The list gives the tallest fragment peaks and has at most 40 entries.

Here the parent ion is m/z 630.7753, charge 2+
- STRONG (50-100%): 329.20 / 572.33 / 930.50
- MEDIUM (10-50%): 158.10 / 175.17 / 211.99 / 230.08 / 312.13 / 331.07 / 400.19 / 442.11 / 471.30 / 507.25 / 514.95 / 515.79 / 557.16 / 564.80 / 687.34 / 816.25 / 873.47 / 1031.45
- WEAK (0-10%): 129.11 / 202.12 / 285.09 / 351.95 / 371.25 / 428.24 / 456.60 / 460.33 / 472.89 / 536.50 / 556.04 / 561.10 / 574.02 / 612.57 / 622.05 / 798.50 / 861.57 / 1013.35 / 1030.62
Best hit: [Carbamidomethyl]-GDTGGEDTAAPGR
Est. probability: 70%
Close rivals: other (confidence 30%)
Peak assignments:
* 329.20 = y3
* 930.50 = y10
* 572.33 = y6
* 687.34 = y7
* 873.47 = y9
* 1031.45 = y11
* 400.19 = y4
* 471.30 = y5
* 230.08 = b2
* 158.10 = y1-NH3
* 816.25 = y8
* 175.17 = y1
* 312.13 = y3-NH3
* 507.25 = y11-H2O^2
* 331.07 = b3
* 211.99 = b2-H2O
* 564.80 = y12-H2O^2
* 202.12 = a2
* 428.24 = y9-H2O^2 or b5-NH3
* 574.02 = y12^2 or b6
* 622.05 = parent-H2O^2
* 1013.35 = y11-H2O

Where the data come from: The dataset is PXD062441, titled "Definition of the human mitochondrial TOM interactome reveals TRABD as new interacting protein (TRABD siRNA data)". Material from Homo sapiens was analysed. Recorded for this sample: strain: HEK293 Flp-In T-REx; material: whole cell lysate; medium: SILAC DMEM high glucose with 10% dialyzed FBS; time: 72 h after siRNA transfection; silac mix: TRABD siRNA versus non-targeting siRNA. The enzyme used for digestion was trypsin. The instrument in this experiment was Orbitrap Ascend; ions were fragmented by HCD. Fragment tolerance: 0.5 m/z.